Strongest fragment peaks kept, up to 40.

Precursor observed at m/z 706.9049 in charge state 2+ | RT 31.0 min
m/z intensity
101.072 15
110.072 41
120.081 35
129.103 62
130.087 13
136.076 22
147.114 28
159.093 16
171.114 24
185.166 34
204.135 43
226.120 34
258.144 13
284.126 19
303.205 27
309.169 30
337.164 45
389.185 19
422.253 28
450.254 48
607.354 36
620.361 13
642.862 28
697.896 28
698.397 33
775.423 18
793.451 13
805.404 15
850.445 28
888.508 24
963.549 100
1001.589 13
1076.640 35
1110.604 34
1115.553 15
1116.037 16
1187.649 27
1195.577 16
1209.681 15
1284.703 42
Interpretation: GAAHLGITEIFVGK
Certainty: confident
Chemical formula: C65H105N17O18
Calculated monoisotopic mass: 1411.7823 Da
Precursor mass error: +9.1 ppm
Intensity explained: 68%
Bonds covered: 8 of 13
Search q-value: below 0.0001
Source protein: SufD family Fe-S cluster assembly protein (C3Y92_11280, A0A4P6HNY0)
Location: 163-176
Peak identities:
101.07,a2
110.07,immonium H
120.08,immonium F
129.10,y1-H2O
130.09,y1-NH3
147.11,y1
171.11,LG internal
204.14,y2
303.21,y3
309.17,a4
337.16,b4
422.25,a5
450.25,b5
607.35,y11++
620.36,b7
697.90,prec-H2O++
698.40,prec-NH3++
793.45,y7
850.45,b9
963.55,y9
1076.64,y10
1110.60,b11
1209.68,b12

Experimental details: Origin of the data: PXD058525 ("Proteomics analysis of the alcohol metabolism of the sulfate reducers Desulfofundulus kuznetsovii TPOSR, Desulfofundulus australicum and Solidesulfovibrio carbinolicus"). For digestion, trypsin was used. Fragmentation by HCD; spectra measured on Orbitrap Exploris 480.